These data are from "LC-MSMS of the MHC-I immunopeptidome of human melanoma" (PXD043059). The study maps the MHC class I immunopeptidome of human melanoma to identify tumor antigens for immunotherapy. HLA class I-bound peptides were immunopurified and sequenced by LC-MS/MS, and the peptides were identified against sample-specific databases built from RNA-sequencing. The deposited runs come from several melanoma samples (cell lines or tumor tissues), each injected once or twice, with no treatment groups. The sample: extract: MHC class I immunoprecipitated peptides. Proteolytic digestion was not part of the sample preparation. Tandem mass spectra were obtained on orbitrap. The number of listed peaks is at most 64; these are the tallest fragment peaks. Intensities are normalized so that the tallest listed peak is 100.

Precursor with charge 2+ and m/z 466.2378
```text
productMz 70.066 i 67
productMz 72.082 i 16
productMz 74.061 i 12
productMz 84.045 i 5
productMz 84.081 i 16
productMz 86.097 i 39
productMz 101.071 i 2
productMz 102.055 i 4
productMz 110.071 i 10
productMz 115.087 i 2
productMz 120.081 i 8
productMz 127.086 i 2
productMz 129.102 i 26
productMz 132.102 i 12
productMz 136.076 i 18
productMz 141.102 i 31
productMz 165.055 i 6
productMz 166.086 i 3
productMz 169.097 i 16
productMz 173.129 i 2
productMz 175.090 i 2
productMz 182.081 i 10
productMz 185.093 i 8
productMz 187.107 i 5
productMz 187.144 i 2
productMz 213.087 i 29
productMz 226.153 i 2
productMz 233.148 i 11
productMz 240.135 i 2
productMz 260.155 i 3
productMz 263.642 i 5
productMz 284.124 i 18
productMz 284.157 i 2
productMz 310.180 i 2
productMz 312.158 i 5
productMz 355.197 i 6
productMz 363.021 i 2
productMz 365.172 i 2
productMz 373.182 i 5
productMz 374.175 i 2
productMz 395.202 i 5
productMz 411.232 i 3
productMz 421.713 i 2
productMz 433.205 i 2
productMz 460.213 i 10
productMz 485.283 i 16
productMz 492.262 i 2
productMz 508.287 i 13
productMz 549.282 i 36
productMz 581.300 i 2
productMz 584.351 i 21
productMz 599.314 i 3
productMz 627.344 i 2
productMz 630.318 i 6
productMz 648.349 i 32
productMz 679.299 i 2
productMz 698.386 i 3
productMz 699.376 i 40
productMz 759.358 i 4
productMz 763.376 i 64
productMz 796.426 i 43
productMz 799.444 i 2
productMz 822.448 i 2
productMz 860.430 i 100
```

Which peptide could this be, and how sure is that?
APDVGRM[Oxidation]GI (99%)

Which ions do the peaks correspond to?
70.066 → Imm-P
72.082 → Imm-V
86.097 → Imm-L/I
132.102 → y1
141.102 → a2
169.097 → b2
185.093 → int(PD-CO)
213.087 → int(PD)
284.124 → b3
421.713 → y8-H2O++
485.283 → y5-CH4SO
492.262 → y4
549.282 → y5
584.351 → y6-CH4SO
648.349 → y6
699.376 → y7-CH4SO
763.376 → y7
796.426 → y8-CH4SO
860.430 → y8
Apparently also in the isolation window: RTDSIGEKLGRY (3+), giving y1 182.081, b3 373.182, y3 395.202, b4 460.213, y4 508.287, b6 630.318, b7 759.358, y7 822.448